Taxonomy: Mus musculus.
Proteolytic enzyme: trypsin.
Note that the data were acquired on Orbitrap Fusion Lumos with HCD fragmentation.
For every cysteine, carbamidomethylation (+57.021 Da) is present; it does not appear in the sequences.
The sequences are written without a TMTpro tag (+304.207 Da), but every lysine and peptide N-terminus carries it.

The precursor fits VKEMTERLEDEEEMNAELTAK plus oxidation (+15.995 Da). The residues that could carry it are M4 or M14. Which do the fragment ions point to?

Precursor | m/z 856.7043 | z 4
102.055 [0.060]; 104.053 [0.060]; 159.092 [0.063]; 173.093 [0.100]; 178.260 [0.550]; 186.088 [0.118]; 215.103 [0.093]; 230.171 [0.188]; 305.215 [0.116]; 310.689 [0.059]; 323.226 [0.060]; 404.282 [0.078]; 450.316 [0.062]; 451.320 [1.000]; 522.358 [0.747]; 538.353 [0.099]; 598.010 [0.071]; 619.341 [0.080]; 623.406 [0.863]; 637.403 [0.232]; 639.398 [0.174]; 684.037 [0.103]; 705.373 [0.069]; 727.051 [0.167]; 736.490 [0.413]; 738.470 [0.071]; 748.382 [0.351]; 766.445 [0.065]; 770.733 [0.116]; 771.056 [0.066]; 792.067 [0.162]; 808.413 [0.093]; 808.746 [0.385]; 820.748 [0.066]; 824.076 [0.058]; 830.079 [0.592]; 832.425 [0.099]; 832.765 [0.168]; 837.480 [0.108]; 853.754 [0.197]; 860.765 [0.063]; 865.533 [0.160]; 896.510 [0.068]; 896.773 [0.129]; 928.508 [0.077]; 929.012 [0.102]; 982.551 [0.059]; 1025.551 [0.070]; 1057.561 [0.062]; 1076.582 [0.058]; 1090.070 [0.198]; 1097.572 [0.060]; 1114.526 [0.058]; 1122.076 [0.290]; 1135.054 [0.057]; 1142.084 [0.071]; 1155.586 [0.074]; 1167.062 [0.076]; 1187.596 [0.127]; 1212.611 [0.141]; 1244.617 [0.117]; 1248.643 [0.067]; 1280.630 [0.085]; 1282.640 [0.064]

Result: site M4, VKEM[Oxidation]TERLEDEEEMNAELTAK. Placement on M4 fits b(10)^3+ at 619.341, b(13)^3+ at 748.382 and b(13)^2+ at 1122.076; placement on M14 does not.

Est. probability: 0.99
What each peak is:
m/z 102.055: immonium E
m/z 104.053: immonium M
m/z 173.093: int. TA
m/z 186.088: int. NA
m/z 305.215: intact tag
m/z 404.282: b(1)
m/z 451.320: y(1)
m/z 522.358: y(2)
m/z 619.341: b(10)^3+
m/z 623.406: y(3)
m/z 705.373: b(12)^3+
m/z 736.490: y(4)
m/z 748.382: b(13)^3+
m/z 792.067: b(14)^3+
m/z 830.079: b(15)^3+
m/z 853.754: b(16)^3+
m/z 865.533: y(5)
m/z 896.773: b(17)^3+
m/z 928.508: b(10)^2+
m/z 929.012: b(10)^2+ isotope
m/z 1057.561: b(12)^2+
m/z 1122.076: b(13)^2+
m/z 1187.596: b(14)^2+
m/z 1244.617: b(15)^2+